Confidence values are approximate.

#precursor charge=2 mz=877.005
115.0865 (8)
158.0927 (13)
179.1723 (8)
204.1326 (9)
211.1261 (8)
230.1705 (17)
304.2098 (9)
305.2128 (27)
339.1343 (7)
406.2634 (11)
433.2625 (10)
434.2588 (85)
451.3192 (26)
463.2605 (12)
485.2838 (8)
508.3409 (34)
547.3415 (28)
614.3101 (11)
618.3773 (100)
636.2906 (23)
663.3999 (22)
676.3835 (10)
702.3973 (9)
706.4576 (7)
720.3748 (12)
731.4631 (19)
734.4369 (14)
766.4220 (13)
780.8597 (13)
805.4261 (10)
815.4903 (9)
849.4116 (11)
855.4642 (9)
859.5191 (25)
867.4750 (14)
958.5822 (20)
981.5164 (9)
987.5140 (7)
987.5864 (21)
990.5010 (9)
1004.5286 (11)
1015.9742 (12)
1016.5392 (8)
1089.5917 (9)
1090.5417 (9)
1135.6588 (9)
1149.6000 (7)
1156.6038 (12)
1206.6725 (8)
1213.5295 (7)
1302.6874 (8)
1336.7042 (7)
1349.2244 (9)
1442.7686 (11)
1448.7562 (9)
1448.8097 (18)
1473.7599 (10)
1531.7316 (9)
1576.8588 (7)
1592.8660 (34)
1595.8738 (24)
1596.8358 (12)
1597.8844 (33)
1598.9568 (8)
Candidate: (tmtpro)-ELALQQEEGK(tmtpro)
Posterior probability: 0.99
Competing matches: nothing close
Chemical formula: C64[13C]14H131N15[15N]4O25
Calculated mass: 1751.9915 Da
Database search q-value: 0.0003
Protein match: Mitochondrial chaperone BCS1 (BCS1L, Q9Y276)
Protein's organism: Homo sapiens
Neutral mass: 1751.995 Da
Residues whose order the peaks leave open: none
Peak labels: 305.2128 is cleaved tag, 406.2634 is a(1)+, 434.2588 is b(1)+, 451.3192 is y(1)+, 508.3409 is y(2)+, 547.3415 is b(2)+, 618.3773 is b(3)+, 731.4631 is b(4)+, 766.4220 is y(4)+, 859.5191 is b(5)+, 987.5864 is b(6)+, 1004.5286 is y(6)-H2O+, 1206.6725 is y(8)+, 1302.6874 is b(9)+

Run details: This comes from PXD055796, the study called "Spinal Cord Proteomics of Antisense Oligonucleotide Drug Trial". Organism of origin: Homo sapiens. The sample: run type: fraction series; material: spinal cord tissue; extract: high-pH reversed-phase peptide fraction; fraction: 62. The protease used was trypsin. Recorded with HCD fragmentation (instrument: Orbitrap Astral).